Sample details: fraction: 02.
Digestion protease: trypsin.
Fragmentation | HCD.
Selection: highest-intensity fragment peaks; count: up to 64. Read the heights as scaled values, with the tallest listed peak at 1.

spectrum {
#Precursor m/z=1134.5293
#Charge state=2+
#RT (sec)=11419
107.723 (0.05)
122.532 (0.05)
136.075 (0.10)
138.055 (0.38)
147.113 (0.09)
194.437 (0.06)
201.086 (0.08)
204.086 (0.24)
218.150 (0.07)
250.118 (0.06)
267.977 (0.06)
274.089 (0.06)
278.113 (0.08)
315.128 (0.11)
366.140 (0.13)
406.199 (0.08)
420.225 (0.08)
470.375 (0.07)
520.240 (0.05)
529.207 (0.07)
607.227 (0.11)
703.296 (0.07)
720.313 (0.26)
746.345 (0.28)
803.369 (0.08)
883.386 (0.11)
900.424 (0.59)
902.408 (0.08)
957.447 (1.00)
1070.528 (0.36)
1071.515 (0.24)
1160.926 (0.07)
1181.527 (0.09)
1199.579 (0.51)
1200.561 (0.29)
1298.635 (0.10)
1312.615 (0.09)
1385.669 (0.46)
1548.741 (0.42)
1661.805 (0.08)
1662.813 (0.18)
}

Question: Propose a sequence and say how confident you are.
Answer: AENYELYSVELGPGPGGDMAAK (almost certain)

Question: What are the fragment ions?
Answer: 136.075 immonium Y, 147.113 y1, 201.086 b2, 218.150 y2, 250.118 int. NY-CO, 278.113 int. NY, 315.128 b3, 406.199 int. YEL, 420.225 y4, 520.240 int. NYEL, 529.207 int. PGGDMA, 607.227 b5, 703.296 b6-NH3, 720.313 b6, 746.345 y8, 803.369 y9, 883.386 b7, 900.424 y10, 957.447 y11, 1070.528 y12, 1199.579 y13, 1298.635 y14, 1385.669 y15, 1548.741 y16, 1661.805 y17

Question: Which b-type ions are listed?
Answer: b2, b3, b5, b6 and b7.